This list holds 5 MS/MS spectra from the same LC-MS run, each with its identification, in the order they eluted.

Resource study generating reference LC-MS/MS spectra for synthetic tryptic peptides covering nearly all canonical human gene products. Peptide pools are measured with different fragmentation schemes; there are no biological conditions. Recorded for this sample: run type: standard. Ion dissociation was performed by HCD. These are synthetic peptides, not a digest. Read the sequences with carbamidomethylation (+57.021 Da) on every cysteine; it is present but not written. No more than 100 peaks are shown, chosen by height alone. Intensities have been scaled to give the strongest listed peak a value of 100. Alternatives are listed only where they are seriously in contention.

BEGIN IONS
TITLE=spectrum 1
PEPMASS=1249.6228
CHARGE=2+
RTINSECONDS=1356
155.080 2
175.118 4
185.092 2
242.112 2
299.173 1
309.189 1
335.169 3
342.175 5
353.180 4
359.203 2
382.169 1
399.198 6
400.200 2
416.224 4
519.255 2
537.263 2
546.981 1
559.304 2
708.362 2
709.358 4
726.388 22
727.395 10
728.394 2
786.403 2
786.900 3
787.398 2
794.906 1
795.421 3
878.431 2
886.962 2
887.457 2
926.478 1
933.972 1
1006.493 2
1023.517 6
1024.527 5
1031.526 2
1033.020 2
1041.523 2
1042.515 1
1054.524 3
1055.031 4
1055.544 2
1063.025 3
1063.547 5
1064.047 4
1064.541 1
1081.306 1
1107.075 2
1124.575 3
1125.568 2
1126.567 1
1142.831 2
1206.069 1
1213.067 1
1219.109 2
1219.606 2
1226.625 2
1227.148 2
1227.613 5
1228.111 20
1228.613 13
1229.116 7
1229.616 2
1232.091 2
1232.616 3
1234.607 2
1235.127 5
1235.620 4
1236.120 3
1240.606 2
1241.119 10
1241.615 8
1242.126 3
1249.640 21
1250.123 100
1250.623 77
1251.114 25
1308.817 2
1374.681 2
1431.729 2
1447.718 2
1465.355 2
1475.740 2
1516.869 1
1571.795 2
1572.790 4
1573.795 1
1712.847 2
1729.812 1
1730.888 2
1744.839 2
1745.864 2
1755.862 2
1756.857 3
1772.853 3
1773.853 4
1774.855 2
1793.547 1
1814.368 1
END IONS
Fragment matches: 155.080 -> int. PG, 175.118 -> y1, 185.092 -> int. SP, 242.112 -> int. GSP, 342.175 -> y3-NH3, 353.180 -> int. PGPT, 359.203 -> y3, 399.198 -> y4-NH3, 400.200 -> y4-NH3 isotope, 416.224 -> y4, 537.263 -> int. PGPTPS, 709.358 -> y8-NH3, 726.388 -> y8, 727.395 -> y8 isotope, 728.394 -> y8 2nd isotope, 786.403 -> y17-NH3²⁺, 786.900 -> b18²⁺, 787.398 -> b18²⁺ isotope, 794.906 -> y17²⁺, 878.431 -> b20-NH3²⁺, 886.962 -> y19²⁺, 887.457 -> y19²⁺ isotope, 926.478 -> y10, 1006.493 -> b23²⁺, 1023.517 -> y11, 1024.527 -> y11 isotope, 1033.020 -> b24-H2O²⁺, 1054.524 -> y23-NH3²⁺, 1055.031 -> y23-NH3²⁺ isotope, 1063.025 -> y23²⁺, 1124.575 -> y12, 1240.606 -> precursor-H2O²⁺, 1241.119 -> precursor-NH3²⁺, 1241.615 -> precursor-NH3²⁺ isotope, 1242.126 -> precursor-NH3²⁺ 2nd isotope, 1374.681 -> b16, 1447.718 -> a17, 1475.740 -> b17, 1571.795 -> y17-NH3, 1572.790 -> b18, 1573.795 -> b18 isotope, 1755.862 -> b20-NH3, 1756.857 -> b20-NH3 isotope, 1772.853 -> b20, 1773.853 -> b20 isotope, 1774.855 -> b20 2nd isotope
ID: AASGSPGPTPSPGPGRTPAEPAAAGPSR (very likely)
Modified residues: none; Monoisotopic mass: 2497.2310 Da; Precursor mass error: +0.0 ppm

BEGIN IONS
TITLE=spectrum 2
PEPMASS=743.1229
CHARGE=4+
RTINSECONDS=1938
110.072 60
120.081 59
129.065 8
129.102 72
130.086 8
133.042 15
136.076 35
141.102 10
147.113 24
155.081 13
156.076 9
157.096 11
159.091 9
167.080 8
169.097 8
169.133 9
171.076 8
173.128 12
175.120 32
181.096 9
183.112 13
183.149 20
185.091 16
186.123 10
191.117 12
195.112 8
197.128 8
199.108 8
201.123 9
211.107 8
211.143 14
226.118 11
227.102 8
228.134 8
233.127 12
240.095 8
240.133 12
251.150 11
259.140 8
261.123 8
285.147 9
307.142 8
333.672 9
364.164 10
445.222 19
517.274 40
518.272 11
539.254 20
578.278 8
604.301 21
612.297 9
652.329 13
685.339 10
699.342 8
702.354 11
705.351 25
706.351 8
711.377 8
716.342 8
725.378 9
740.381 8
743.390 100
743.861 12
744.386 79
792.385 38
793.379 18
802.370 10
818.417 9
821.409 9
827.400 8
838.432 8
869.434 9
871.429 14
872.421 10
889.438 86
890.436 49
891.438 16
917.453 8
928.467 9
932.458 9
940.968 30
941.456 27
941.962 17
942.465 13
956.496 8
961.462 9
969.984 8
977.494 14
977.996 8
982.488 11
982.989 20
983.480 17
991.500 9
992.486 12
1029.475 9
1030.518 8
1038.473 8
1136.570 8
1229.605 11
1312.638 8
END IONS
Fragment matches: 110.072 -> Imm-H, 120.081 -> Imm-F, 157.096 -> int. PS-CO, 167.080 -> int. PS-H2O, 169.133 -> int. VP-CO, 173.128 -> int. LS-CO, 175.120 -> y1, 183.112 -> int. LS-H2O, 185.091 -> int. PS, 197.128 -> int. VP, 201.123 -> int. LS, 211.107 -> b2-NH3, 228.134 -> b2, 251.150 -> int. HL, 259.140 -> y5²⁺, 261.123 -> b5-H2O²⁺, 445.222 -> y9²⁺, 517.274 -> y5, 539.254 -> b5, 604.301 -> y6, 705.351 -> y7, 706.351 -> y7 isotope, 792.385 -> y8, 818.417 -> b23³⁺, 871.429 -> y9-H2O, 872.421 -> y9-NH3, 889.438 -> y9, 890.436 -> y9 isotope, 891.438 -> y9 2nd isotope, 917.453 -> y18²⁺, 932.458 -> b27³⁺, 940.968 -> b17²⁺, 982.488 -> b9-NH3, 982.989 -> b18-NH3²⁺, 991.500 -> b18²⁺, 1136.570 -> b10
ID: LNSSHLSLFHGSRESLDTVPSTSPSSAR (very likely)
Modified residues: none; Monoisotopic mass: 2968.4639 Da; Precursor mass error: -0.5 ppm

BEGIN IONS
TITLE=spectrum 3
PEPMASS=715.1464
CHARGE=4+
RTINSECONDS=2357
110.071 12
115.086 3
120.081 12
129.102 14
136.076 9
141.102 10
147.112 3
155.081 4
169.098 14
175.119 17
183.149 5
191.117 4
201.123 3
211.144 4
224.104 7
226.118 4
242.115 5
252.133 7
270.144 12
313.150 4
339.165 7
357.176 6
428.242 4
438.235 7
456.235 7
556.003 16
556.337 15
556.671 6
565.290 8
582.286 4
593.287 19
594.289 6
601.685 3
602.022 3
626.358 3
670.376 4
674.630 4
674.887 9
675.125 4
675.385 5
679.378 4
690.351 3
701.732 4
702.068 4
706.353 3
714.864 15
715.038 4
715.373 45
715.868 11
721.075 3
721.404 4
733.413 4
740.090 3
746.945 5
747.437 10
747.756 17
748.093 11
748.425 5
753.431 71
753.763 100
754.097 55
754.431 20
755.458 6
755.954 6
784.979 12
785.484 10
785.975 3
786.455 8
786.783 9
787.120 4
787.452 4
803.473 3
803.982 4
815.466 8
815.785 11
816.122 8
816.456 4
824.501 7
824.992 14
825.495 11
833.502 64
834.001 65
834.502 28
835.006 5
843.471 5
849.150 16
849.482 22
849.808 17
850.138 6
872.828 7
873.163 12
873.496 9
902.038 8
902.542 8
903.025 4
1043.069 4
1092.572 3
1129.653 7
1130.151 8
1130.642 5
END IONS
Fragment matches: 110.071 -> Imm-H, 141.102 -> int. PA-CO, 155.081 -> int. PG, 169.098 -> int. PA, 175.119 -> y1, 183.149 -> int. PL-CO, 211.144 -> int. PL, 224.104 -> b3-H2O, 242.115 -> b3, 252.133 -> int. PPG, 270.144 -> int. PAT, 313.150 -> b4, 357.176 -> int. SPAT, 556.003 -> y15³⁺, 556.337 -> y15³⁺ isotope, 556.671 -> y15³⁺ 2nd isotope, 582.286 -> b7-H2O, 593.287 -> int. PGMGLH, 594.289 -> int. PGMGLH isotope, 601.685 -> y16³⁺, 602.022 -> y16³⁺ isotope, 721.075 -> y20³⁺, 721.404 -> y20³⁺ isotope, 753.431 -> y21³⁺, 753.763 -> y21³⁺ isotope, 754.097 -> y21³⁺ 2nd isotope, 754.431 -> y21³⁺ 3rd isotope, 784.979 -> y14²⁺, 785.484 -> y14²⁺ isotope, 786.455 -> y22³⁺, 786.783 -> y22³⁺ isotope, 787.120 -> y22³⁺ 2nd isotope, 787.452 -> y22³⁺ 3rd isotope, 815.466 -> y23³⁺, 824.501 -> y15-H2O²⁺, 824.992 -> y15-NH3²⁺, 825.495 -> y15-NH3²⁺ isotope, 833.502 -> y15²⁺, 834.001 -> y15²⁺ isotope, 834.502 -> y15²⁺ 2nd isotope, 835.006 -> y15²⁺ 3rd isotope, 849.150 -> y24³⁺, 849.482 -> y24³⁺ isotope, 872.828 -> y25³⁺, 873.163 -> y25³⁺ isotope, 873.496 -> y25³⁺ 2nd isotope, 902.038 -> y16²⁺, 902.542 -> y16²⁺ isotope, 1129.653 -> y21²⁺, 1130.151 -> y21²⁺ isotope
ID: GSPATSVPGMGLHPPGPPLARPILPRER (very likely)
Modified residues: none; Monoisotopic mass: 2856.5545 Da; Precursor mass error: +0.7 ppm

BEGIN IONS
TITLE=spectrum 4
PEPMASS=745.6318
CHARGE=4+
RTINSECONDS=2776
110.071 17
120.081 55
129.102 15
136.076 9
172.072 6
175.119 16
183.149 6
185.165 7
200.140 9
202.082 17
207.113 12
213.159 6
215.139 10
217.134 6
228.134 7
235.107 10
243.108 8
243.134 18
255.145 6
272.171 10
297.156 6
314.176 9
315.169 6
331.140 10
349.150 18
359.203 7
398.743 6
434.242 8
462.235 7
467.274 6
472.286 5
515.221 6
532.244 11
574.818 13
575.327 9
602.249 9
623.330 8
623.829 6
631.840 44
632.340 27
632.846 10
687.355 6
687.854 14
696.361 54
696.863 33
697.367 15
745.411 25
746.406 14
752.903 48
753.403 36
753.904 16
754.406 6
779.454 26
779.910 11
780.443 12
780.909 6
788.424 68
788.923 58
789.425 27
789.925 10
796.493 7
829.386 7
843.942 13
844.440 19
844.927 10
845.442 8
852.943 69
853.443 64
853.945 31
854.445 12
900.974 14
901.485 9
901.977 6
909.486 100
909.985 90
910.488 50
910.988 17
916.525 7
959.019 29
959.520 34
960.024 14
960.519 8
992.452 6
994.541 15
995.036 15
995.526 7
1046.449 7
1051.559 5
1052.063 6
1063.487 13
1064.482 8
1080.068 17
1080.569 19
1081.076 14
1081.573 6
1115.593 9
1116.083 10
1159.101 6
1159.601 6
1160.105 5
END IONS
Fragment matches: 110.071 -> Imm-H, 120.081 -> Imm-F, 172.072 -> int. GN, 175.119 -> y1, 185.165 -> int. VL-CO, 202.082 -> int. SN, 207.113 -> a2, 213.159 -> int. VL, 215.139 -> int. LE-CO, 228.134 -> y4-NH3²⁺, 235.107 -> b2, 243.108 -> int. AGN, 243.134 -> int. LE, 255.145 -> y2-NH3, 272.171 -> y2, 297.156 -> int. SNL-H2O, 315.169 -> int. SNL, 331.140 -> b3-H2O, 349.150 -> b3, 359.203 -> y3, 398.743 -> y7²⁺, 434.242 -> a4, 462.235 -> b4, 467.274 -> y8²⁺, 472.286 -> y4, 532.244 -> b5-NH3, 574.818 -> y10²⁺, 623.330 -> y11-NH3²⁺, 623.829 -> y11-NH3²⁺ isotope, 631.840 -> y11²⁺, 632.340 -> y11²⁺ isotope, 632.846 -> y11²⁺ 2nd isotope, 687.355 -> y12-H2O²⁺, 687.854 -> y12-NH3²⁺, 696.361 -> y12²⁺, 696.863 -> y12²⁺ isotope, 697.367 -> y12²⁺ 2nd isotope, 752.903 -> y13²⁺, 753.403 -> y13²⁺ isotope, 753.904 -> y13²⁺ 2nd isotope, 754.406 -> y13²⁺ 3rd isotope, 779.454 -> y7-NH3, 779.910 -> y14-NH3²⁺, 788.424 -> y14²⁺, 788.923 -> y14²⁺ isotope, 789.425 -> y14²⁺ 2nd isotope, 789.925 -> y14²⁺ 3rd isotope, 843.942 -> y15-H2O²⁺, 844.440 -> y15-NH3²⁺, 852.943 -> y15²⁺, 853.443 -> y15²⁺ isotope, 853.945 -> y15²⁺ 2nd isotope, 854.445 -> y15²⁺ 3rd isotope, 900.974 -> y16-NH3²⁺, 909.486 -> y16²⁺, 909.985 -> y16²⁺ isotope, 910.488 -> y16²⁺ 2nd isotope, 910.988 -> y16²⁺ 3rd isotope, 959.019 -> y17²⁺, 959.520 -> y17²⁺ isotope, 960.024 -> y17²⁺ 2nd isotope, 960.519 -> y17²⁺ 3rd isotope, 992.452 -> b10, 994.541 -> y18²⁺, 995.036 -> y18²⁺ isotope, 1046.449 -> b11-NH3, 1051.559 -> y19²⁺, 1052.063 -> y19²⁺ isotope, 1063.487 -> b11, 1064.482 -> b11 isotope, 1080.068 -> y20²⁺, 1080.569 -> y20²⁺ isotope, 1081.076 -> y20²⁺ 2nd isotope, 1081.573 -> y20²⁺ 3rd isotope, 1115.593 -> y21²⁺, 1159.101 -> y22²⁺, 1159.601 -> y22²⁺ isotope, 1160.105 -> y22²⁺ 2nd isotope
ID: FSNLSNSAGNAVLEALENSQHPARLSPR (near certain)
Modified residues: none; Monoisotopic mass: 2978.4958 Da; Precursor mass error: +0.8 ppm

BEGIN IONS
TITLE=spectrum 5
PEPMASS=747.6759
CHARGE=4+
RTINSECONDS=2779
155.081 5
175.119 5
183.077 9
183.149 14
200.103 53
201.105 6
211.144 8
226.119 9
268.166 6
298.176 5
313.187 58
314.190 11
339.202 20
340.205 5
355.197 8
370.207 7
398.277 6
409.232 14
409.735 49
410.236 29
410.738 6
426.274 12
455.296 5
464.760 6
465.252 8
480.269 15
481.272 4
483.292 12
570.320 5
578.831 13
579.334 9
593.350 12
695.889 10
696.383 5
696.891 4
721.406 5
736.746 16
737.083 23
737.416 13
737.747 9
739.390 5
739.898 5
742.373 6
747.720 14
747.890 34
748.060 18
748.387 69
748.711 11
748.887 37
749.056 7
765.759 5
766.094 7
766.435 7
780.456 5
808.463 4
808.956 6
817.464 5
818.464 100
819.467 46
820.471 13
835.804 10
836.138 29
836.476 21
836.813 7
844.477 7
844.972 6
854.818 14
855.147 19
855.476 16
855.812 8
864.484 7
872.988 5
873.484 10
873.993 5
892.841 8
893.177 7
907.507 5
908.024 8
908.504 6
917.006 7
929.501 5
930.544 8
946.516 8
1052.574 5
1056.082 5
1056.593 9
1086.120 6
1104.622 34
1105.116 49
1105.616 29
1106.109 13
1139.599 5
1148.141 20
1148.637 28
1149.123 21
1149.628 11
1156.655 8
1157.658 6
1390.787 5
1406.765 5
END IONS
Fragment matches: 155.081 -> int. GP, 175.119 -> y1, 183.077 -> b2-NH3, 183.149 -> int. PI-CO, 200.103 -> b2, 201.105 -> b2 isotope, 211.144 -> int. PI, 226.119 -> int. QP, 268.166 -> int. LGP, 298.176 -> int. PIS, 313.187 -> b3, 314.190 -> b3 isotope, 339.202 -> int. PLQ, 340.205 -> int. PLQ isotope, 355.197 -> int. GPIS, 398.277 -> a4, 409.232 -> y3, 409.735 -> y7²⁺, 410.236 -> y7²⁺ isotope, 410.738 -> y7²⁺ 2nd isotope, 426.274 -> b4, 455.296 -> a5, 465.252 -> y8-NH3²⁺, 480.269 -> y4, 481.272 -> y4 isotope, 483.292 -> b5, 570.320 -> y10-NH3²⁺, 578.831 -> y10²⁺, 579.334 -> y10²⁺ isotope, 593.350 -> y5, 721.406 -> y6, 736.746 -> y20³⁺, 737.083 -> y20³⁺ isotope, 737.416 -> y20³⁺ 2nd isotope, 737.747 -> y20³⁺ 3rd isotope, 765.759 -> y21³⁺, 766.094 -> y21³⁺ isotope, 766.435 -> y21³⁺ 2nd isotope, 780.456 -> b8, 818.464 -> y7, 819.467 -> y7 isotope, 820.471 -> y7 2nd isotope, 835.804 -> y23³⁺, 836.138 -> y23³⁺ isotope, 836.476 -> y23³⁺ 2nd isotope, 836.813 -> y23³⁺ 3rd isotope, 854.818 -> y24³⁺, 855.147 -> y24³⁺ isotope, 855.476 -> y24³⁺ 2nd isotope, 855.812 -> y24³⁺ 3rd isotope, 864.484 -> b17-NH3²⁺, 872.988 -> b17²⁺, 873.484 -> b17²⁺ isotope, 873.993 -> b17²⁺ 2nd isotope, 907.507 -> b18-H2O²⁺, 929.501 -> y8-NH3, 946.516 -> y8, 1056.082 -> y19²⁺, 1056.593 -> y19²⁺ isotope, 1104.622 -> y20²⁺, 1105.116 -> y20²⁺ isotope, 1105.616 -> y20²⁺ 2nd isotope, 1106.109 -> y20²⁺ 3rd isotope, 1139.599 -> y21-NH3²⁺, 1148.141 -> y21²⁺, 1148.637 -> y21²⁺ isotope, 1156.655 -> y10, 1157.658 -> y10 isotope
ID: AQLLGPISPPATRVLETSPLQPQIAPHR (near certain)
Modified residues: none; Monoisotopic mass: 2986.6716 Da; Precursor mass error: +1.0 ppm